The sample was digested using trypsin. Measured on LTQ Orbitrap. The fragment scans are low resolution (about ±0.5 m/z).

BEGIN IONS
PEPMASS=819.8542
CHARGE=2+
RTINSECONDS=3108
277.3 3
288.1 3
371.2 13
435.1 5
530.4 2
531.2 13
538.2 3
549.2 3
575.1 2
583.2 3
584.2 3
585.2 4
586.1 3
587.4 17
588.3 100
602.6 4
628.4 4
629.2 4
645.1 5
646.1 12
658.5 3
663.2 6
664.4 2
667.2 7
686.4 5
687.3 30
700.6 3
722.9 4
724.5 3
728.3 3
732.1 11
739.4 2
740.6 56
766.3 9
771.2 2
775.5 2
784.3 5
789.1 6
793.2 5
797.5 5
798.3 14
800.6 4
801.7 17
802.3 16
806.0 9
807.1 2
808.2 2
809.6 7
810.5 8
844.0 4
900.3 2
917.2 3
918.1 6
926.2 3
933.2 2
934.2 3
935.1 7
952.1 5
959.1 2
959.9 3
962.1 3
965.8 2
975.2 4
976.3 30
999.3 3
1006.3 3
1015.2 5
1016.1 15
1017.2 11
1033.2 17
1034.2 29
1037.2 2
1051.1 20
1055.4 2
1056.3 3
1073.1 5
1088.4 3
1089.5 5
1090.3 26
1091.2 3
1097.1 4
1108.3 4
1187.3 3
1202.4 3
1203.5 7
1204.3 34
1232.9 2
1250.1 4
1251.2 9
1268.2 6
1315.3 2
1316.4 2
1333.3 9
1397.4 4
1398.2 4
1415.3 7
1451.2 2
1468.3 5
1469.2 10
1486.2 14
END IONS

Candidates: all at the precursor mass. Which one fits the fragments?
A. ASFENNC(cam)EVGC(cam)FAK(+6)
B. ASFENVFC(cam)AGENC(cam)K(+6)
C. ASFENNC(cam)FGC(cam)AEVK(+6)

A: ASFENNC(cam)EVGC(cam)FAK(+6).

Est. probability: 0.99
Annotated peaks:
288.1 b3-18
371.2 y3
435.1 b4
531.2 y4
549.2 b5
588.3 y5
645.1 b6-18
646.1 b6-17
663.2 b6
687.3 y6
740.6 y12^2
798.3 y7-18
810.5 precursor-18^2
934.2 b8-18
935.1 b8-17
976.3 y8
1033.2 b9-18
1034.2 b9-17
1051.1 b9
1090.3 y9
1108.3 b10
1204.3 y10
1251.2 b11-17
1268.2 b11
1316.4 y11-17
1333.3 y11
1397.4 b12-18
1415.3 b12
1469.2 b13-17